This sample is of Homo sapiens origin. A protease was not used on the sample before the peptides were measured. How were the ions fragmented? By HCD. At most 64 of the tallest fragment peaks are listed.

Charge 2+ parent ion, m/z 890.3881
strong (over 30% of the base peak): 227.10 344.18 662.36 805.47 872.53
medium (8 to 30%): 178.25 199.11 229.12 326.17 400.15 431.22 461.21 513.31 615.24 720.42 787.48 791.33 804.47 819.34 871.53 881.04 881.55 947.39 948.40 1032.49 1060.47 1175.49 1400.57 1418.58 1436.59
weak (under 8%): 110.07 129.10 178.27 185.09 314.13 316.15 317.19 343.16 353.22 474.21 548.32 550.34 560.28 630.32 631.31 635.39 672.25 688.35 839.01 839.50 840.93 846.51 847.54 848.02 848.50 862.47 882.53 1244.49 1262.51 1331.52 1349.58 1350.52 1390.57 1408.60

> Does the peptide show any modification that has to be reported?
Negative.

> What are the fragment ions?
Imm-H 110.07 | y2-H2O 229.12 | internal-SPE 314.13 | internal-IDS 316.15 | y3-H2O 326.17 | y3 344.18 | b3 400.15 | y4 431.22 | b6 615.24 | b7 672.25 | a8 791.33 | b8 819.34 | b10 947.39 | b11 1060.47 | b12 1175.49 | b13 1262.51 | b14 1349.58 | a15 1408.60 | b15-H2O 1418.58 | b15 1436.59

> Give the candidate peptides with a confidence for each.
MMHGGTGFAGIDSSSPEV [0.99]